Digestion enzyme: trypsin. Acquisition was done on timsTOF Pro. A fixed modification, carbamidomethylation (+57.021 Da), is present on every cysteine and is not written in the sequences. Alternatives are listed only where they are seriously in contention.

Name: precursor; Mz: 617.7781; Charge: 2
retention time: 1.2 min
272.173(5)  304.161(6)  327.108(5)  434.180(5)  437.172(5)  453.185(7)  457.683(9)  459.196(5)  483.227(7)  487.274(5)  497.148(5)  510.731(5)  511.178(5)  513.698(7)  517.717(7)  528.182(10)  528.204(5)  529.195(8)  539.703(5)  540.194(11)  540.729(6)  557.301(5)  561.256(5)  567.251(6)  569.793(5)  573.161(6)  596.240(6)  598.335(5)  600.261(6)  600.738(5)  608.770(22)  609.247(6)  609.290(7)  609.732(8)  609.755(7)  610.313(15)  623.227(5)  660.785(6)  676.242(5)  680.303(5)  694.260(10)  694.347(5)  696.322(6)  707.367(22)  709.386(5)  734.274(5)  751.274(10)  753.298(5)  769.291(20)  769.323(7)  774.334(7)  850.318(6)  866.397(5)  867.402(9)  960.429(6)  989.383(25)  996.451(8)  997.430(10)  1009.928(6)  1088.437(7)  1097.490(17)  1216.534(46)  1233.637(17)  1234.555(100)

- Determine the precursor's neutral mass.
  M = (m/z − 1.00728) × 2 = 1233.542 Da.

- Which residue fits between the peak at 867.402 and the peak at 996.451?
  The spacing of 129.049 matches glutamate (E), whose residue mass is 129.043.

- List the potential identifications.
  HTECPSGYGVK
Estimated confidence: high, 99%

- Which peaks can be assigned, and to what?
  parent+	1234.555
b9+	989.383
parent-H2O++	608.770
y7+	707.367
b7+	769.291
y10+	1097.490
y6+	610.313
b7-H2O+	751.274
b4+	528.182
b6-H2O+	694.260
y8+	867.402
b8-H2O++	457.683
y9+	996.451
b10+	1088.437
y10-NH3++	540.729

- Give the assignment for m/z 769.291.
  mz=769.291; ion=b7+; description=the first 7 residues (HTECPSG), charge 1+